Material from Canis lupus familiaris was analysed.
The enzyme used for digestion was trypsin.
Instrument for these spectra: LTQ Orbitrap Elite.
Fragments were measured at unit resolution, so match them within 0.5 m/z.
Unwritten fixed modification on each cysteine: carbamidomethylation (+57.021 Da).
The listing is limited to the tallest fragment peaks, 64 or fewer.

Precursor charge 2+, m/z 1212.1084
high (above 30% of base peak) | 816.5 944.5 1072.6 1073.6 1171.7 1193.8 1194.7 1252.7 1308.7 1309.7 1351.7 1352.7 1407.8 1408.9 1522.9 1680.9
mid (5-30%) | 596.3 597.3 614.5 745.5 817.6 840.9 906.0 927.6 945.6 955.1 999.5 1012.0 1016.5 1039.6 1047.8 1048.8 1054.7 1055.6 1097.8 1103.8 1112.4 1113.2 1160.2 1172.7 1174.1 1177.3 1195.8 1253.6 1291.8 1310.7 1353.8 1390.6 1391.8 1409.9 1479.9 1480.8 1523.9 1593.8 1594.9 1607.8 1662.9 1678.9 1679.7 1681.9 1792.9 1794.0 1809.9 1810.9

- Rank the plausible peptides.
  - SIEANVESADVHVQQANQQLSR (very high)

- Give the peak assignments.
  596.3 → b6-H2O
614.5 → b6 or y5-NH3
745.5 → y6
816.5 → y7
817.6 → y7 13C
840.9 → y15^2
927.6 → y8-NH3
944.5 → y8
945.6 → y8 13C
955.1 → y17^2
999.5 → b10-NH3
1012.0 → y18^2
1016.5 → b10
1047.8 → y19^2
1072.6 → y9
1073.6 → y9 13C
1171.7 → y10
1172.7 → y10 13C
1252.7 → b12
1253.6 → b12 13C
1291.8 → y11-NH3
1308.7 → y11
1309.7 → y11 13C
1351.7 → b13
1352.7 → b13 13C
1407.8 → y12
1408.9 → y12 13C
1479.9 → b14
1480.8 → b14 13C
1522.9 → y13
1523.9 → y13 13C
1593.8 → y14
1607.8 → b15
1662.9 → y15-H2O
1678.9 → b16
1679.7 → b16 13C
1680.9 → y15
1681.9 → y15 13C
1792.9 → b17
1794.0 → b17 13C
1809.9 → y16
1810.9 → y16 13C

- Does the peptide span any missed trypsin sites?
  No.

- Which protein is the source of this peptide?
  Syntaxin-7 (A0A8C0MNL0), residues 240 to 261 (shared; other genes: 2).